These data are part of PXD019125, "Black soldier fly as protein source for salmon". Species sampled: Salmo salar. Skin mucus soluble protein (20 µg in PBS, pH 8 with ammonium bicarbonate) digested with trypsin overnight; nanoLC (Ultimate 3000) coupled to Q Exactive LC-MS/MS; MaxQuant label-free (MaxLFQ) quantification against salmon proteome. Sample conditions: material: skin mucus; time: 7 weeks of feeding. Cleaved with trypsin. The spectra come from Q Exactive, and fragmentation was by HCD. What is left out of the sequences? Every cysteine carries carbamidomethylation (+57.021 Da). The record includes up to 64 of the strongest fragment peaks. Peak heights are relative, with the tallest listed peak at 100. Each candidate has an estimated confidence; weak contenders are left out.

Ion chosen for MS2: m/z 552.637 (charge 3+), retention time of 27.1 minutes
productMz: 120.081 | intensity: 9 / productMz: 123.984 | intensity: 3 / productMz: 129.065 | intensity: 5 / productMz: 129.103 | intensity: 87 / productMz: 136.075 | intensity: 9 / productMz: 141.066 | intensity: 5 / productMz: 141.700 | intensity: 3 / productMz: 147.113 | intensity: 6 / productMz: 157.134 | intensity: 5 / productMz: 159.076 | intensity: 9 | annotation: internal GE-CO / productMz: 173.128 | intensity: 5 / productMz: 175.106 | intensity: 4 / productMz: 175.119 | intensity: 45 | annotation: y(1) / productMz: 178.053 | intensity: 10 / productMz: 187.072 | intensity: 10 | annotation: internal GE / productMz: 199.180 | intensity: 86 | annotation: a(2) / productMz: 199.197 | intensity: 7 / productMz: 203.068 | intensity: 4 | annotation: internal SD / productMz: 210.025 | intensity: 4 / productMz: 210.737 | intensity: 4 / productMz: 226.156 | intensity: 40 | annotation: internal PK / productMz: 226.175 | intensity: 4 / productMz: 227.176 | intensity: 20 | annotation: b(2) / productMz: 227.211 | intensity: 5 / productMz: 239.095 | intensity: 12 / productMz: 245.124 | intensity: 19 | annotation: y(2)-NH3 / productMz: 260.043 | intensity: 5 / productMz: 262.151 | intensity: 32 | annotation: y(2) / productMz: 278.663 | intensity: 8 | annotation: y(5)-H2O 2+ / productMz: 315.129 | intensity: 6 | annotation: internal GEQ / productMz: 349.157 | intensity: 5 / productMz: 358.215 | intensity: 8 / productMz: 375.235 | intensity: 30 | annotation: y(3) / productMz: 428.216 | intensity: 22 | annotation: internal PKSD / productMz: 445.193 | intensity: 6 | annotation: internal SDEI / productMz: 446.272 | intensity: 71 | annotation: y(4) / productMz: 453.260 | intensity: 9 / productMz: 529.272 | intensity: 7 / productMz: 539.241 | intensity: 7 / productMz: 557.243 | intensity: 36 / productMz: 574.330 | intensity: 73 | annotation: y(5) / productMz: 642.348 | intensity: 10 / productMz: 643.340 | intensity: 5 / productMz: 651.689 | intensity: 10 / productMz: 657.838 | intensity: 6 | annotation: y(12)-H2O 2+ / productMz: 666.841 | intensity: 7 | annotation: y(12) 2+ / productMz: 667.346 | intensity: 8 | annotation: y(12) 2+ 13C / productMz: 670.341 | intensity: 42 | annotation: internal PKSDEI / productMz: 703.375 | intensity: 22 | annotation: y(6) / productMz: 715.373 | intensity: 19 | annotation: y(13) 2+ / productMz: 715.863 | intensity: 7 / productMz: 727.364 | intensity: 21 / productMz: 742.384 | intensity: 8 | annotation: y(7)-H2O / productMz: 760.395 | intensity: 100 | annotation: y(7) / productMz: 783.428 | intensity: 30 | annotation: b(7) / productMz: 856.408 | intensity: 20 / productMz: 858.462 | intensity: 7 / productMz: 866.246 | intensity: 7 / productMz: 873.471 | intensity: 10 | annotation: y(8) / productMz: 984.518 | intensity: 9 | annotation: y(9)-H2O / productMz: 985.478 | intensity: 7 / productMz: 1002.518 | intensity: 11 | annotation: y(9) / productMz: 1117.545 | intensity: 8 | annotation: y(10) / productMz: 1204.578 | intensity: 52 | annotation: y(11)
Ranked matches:
1) ILPKSDEIGEQALSR: 0.99
Modified residues: none
Elemental formula: C71H122N20O25
Bonds covered: 13 of 14
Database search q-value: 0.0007
Observed mass: 1654.889 Da
Order taken from the database: none